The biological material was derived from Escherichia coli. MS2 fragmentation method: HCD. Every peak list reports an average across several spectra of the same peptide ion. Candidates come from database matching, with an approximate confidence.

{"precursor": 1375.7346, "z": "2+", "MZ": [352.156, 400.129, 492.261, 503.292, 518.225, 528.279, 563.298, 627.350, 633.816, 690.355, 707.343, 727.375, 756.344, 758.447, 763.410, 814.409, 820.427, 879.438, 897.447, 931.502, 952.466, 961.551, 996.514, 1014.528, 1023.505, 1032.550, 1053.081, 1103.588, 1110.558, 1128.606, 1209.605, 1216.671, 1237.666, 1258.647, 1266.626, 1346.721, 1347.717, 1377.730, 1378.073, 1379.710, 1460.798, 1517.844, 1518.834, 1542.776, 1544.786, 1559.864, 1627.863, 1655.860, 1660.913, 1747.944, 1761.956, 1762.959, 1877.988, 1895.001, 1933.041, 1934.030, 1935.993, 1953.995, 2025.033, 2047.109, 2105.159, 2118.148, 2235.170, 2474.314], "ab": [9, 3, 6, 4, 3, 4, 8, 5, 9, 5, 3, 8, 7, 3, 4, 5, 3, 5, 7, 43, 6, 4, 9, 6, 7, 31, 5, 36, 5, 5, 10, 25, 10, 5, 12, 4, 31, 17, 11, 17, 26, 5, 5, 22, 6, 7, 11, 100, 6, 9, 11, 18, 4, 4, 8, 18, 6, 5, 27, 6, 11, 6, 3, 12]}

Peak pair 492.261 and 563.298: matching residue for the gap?
The interval measures 71.037 and matches alanine (A), residue mass 71.037.

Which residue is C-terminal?
The residue is lysine (K).

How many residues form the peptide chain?
27 residues.

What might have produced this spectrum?
YIPGGSAPLFSTVLMLATPASIAGC[Carbamidomethyl]KK
Chance of being right: 0.99
Also possible: none

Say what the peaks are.
y4 492.26
y5 563.30
y7 763.41
y9 931.50
y10 1032.55
y20++ 1053.08
y11 1103.59
y12 1216.67
y25++ 1237.67
y13 1347.72
y14 1460.80
y15 1559.86
y16 1660.91
y17 1747.94
y18-NH3 1877.99
y18 1895.00
y20 2105.16
y25 2474.31

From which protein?
Histidinol dehydrogenase (hisD, P06988), residues 130 to 156.